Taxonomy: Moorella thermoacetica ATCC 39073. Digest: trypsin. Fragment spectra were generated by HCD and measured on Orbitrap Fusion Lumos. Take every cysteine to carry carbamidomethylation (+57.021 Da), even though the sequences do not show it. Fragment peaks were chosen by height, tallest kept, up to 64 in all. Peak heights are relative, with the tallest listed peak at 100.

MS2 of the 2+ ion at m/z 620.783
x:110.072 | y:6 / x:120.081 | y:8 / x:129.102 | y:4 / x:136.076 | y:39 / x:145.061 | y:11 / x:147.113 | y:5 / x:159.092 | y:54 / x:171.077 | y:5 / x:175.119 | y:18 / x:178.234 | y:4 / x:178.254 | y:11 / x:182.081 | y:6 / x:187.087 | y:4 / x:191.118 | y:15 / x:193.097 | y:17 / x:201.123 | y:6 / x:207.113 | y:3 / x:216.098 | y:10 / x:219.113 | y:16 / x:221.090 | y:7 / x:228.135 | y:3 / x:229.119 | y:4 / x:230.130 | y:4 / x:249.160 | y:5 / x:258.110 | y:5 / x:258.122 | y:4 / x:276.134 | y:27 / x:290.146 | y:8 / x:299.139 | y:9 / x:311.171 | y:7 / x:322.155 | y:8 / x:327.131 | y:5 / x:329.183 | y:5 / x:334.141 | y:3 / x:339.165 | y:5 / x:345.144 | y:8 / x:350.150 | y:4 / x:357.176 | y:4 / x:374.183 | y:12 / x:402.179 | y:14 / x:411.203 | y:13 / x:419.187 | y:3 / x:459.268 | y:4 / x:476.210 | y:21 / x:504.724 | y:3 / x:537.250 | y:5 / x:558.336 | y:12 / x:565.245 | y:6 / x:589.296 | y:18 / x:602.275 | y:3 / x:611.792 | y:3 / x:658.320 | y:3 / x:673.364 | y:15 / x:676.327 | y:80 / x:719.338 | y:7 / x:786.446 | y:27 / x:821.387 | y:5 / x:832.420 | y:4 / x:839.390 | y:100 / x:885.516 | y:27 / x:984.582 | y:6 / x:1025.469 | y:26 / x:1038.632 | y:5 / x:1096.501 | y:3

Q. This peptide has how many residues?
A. A total of 11 residues.

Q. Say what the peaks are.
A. 839.39 y7, 676.33 y6, 159.09 W immonium, 136.08 Y immonium, 1025.47 y8, 476.21 y4, 589.30 y5, 175.12 y1, 402.18 b4, 374.18 a4, 145.06 b2, 216.10 b3, 322.16 internal-WY-CO, 290.15 y2, 201.12 internal-SL, 565.25 b5, 821.39 y7-H2O, 537.25 a5, 230.13 internal-AW-CO, 350.15 internal-WY, 258.12 internal-AW, 419.19 y3, 1096.50 y9, 504.72 y8-NH3++, 658.32 y6-H2O

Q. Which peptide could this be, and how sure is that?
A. SGAWYSLGEDR, 0.99

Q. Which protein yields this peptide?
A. Protein RecA (recA, Q2RJJ6), residues 291 to 301; it is shared, with other genes numbering 1.

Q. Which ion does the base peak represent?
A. Ion: y7. m/z: 839.390. Corresponds to the last 7 residues (YSLGEDR), charge 1+.

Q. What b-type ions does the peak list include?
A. b2, b3, b4 and b5.

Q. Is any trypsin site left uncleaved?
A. No missed cleavages.